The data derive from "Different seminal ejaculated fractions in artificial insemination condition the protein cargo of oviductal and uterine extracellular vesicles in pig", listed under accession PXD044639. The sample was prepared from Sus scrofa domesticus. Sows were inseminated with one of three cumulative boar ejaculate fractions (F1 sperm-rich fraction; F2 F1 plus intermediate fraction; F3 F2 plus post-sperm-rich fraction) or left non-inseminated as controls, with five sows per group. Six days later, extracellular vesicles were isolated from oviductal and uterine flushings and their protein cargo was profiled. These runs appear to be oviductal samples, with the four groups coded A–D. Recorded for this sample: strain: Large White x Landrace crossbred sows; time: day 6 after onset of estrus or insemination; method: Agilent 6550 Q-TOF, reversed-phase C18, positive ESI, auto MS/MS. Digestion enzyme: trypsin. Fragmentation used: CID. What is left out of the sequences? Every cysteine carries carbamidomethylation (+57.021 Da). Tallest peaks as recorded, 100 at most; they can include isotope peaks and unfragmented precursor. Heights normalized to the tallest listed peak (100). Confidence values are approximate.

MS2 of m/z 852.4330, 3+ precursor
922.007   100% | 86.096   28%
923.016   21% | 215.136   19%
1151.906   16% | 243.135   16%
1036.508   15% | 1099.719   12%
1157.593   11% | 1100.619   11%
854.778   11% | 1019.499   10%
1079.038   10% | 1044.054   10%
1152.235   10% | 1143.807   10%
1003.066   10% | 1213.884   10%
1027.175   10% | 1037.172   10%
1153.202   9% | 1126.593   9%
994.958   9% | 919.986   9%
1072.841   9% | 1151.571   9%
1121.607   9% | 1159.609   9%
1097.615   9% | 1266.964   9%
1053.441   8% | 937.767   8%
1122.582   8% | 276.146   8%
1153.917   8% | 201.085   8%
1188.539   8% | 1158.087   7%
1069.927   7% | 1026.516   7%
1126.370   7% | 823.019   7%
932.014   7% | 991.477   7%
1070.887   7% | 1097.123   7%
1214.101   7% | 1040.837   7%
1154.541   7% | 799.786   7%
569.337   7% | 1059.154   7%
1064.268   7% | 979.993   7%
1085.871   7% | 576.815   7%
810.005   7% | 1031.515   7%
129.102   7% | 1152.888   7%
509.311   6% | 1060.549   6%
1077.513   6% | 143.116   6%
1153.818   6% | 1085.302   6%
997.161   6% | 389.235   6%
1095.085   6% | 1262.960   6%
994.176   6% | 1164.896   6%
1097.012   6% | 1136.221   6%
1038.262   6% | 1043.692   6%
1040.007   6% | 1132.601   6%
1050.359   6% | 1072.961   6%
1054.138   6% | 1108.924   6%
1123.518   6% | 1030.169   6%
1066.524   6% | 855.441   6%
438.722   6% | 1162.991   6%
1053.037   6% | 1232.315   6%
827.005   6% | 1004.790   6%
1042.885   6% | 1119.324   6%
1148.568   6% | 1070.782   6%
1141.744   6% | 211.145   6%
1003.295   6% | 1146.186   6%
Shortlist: {"IEAGLDLLHFALAEADCLDVLEK": 0.60}
Measured neutral mass: 2554.277 Da
Fragment ions: immonium L/I at 86.096, y1-H2O at 129.102, a2 at 215.136, y3 at 389.235, y7 2+ at 438.722, y18 2+ at 1036.508, y21-NH3 2+ at 1148.568